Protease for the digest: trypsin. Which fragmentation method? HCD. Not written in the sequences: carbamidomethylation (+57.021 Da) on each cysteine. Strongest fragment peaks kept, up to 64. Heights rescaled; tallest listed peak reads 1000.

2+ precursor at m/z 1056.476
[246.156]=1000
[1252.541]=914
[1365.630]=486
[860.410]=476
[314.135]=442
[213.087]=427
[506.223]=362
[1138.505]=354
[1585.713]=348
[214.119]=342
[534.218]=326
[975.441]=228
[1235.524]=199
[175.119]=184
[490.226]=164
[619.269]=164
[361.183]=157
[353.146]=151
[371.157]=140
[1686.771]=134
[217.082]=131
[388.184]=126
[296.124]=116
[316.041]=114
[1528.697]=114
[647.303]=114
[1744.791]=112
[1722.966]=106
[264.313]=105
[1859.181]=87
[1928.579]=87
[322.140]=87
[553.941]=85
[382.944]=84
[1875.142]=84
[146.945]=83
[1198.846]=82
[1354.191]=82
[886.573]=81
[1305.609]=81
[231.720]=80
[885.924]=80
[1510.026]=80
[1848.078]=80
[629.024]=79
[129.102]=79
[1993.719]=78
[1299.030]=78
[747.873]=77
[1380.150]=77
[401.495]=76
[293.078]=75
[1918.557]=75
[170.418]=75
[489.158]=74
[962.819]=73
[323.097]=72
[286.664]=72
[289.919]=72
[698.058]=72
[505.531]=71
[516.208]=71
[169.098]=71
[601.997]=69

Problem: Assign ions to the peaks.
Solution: 175.119 y(1), 246.156 y(2), 361.183 y(3), 490.226 y(4), 619.269 y(5), 975.441 y(8), 1138.505 y(9), 1365.630 y(11), 1528.697 y(12), 1585.713 y(13), 1686.771 y(14), 214.119 b(2), 860.410 b(8), 1252.541 b(11), 1235.524 b(11)-NH3, 213.087 internal-PD, 217.082 internal-DT, 296.124 internal-PDT-H2O, 314.135 internal-PDT, 322.140 internal-TGY, 371.157 internal-PDTG, 506.223 internal-INYD, 534.218 internal-PDTGY, 647.303 internal-PDTGYI

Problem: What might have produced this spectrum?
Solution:
* VNPDTGYINYDQLEEN[Deamidated]AR - 99%

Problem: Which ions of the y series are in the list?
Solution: y1, y2, y3, y4, y5, y8, y9, y11, y12, y13 and y14.

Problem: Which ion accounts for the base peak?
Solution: m/z 246.156 is labelled y(2), which refers to the last 2 residues (AR), charge 1+.

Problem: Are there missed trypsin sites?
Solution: No site was missed.

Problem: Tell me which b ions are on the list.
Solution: b2, b8 and b11.